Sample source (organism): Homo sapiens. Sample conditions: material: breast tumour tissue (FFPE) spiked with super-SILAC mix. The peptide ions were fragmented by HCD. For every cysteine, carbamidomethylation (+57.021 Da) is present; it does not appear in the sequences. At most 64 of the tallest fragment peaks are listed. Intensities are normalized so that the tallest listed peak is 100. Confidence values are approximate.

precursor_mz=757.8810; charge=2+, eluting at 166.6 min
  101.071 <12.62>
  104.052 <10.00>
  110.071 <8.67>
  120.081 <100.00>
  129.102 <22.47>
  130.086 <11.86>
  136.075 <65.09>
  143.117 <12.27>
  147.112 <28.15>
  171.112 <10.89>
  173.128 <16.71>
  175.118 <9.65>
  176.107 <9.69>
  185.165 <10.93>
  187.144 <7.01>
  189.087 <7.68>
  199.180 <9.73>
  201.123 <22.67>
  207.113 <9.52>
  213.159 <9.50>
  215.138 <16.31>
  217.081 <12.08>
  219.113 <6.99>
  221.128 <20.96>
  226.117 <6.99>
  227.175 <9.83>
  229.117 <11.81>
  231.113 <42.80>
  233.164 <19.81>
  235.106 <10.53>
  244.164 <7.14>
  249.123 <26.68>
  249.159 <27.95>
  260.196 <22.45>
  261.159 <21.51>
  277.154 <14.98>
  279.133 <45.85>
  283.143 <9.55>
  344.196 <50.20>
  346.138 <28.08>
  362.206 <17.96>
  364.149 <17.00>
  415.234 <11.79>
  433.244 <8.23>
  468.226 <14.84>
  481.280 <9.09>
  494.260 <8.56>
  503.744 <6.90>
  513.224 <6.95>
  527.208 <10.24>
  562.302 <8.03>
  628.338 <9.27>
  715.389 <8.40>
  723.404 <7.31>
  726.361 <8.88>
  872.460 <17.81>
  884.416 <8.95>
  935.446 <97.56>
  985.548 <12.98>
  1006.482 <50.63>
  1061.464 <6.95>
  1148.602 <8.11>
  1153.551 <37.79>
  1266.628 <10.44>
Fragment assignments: immonium F 120.081 | y1-H2O 129.102 | y1-NH3 130.086 | y1 147.112 | TL-CO internal 187.144 | TL internal 215.138 | FA internal 219.113 | a2 221.128 | b2-H2O 231.113 | LF-CO internal 233.164 | b2 249.123 | LF internal 261.159 | b3-H2O 344.196 | b3 362.206 | TLFA internal 433.244 | y8++ 468.226 | y4 494.260 | y9++ 503.744 | b5-H2O 562.302 | y8 935.446 | y9 1006.482 | y10 1153.551 | y11 1266.628
Sequence: FTLFAPTNEAFEK
How sure: confident, 99%
Mods: none
Theoretical neutral mass: 1513.7453 Da
Intensity explained: 52%
Cleavages seen: 6 of 12
Source protein: Periostin (POSTN, Q15063)
Location: 269-281
Precursor neutral mass: 1513.747 Da